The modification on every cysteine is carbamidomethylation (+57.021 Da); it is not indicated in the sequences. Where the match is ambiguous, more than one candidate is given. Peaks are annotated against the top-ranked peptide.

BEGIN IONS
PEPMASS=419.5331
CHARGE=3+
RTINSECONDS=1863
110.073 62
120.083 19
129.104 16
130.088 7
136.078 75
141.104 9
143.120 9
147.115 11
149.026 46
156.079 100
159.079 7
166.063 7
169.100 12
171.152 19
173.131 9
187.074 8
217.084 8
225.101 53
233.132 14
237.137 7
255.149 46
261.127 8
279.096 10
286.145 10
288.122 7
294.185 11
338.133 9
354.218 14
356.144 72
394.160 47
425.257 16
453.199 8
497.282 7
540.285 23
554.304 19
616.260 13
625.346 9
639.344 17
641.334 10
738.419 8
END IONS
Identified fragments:
| m/z | ion |
|---|---|
| 156.08 | y1 +H |
| 255.15 | y2 +V |
| 354.22 | y3 +V |
| 425.26 | y4 +A |
| 540.29 | y5 +D |
| 641.33 | y6 +T |
| 225.10 | b2 +SH |
| 356.14 | b3 +M |
| 453.20 | b4 +P |
| 616.26 | b5 +Y |
| 237.14 | y2-H2O |
| 338.13 | b3-H2O |
| 159.08 | int DA-CO |
| 187.07 | int DA |
| 217.08 | int TD |
| 233.13 | int PY-CO |
| 261.13 | int PY |
| 286.15 | int DAV |
| 288.12 | int TDA |
| 110.07 | imm. H |
| 136.08 | imm. Y |
Hits:
1. SHMPYTDAVVH - 0.99
Mods: none; Theoretical neutral mass: 1255.5656 Da; Mass error: +9.5 ppm; Cleavages seen: 9 of 10; Residues the ladder does not order: S1-H2

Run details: The biological material was derived from Homo sapiens. Which fragmentation method? HCD.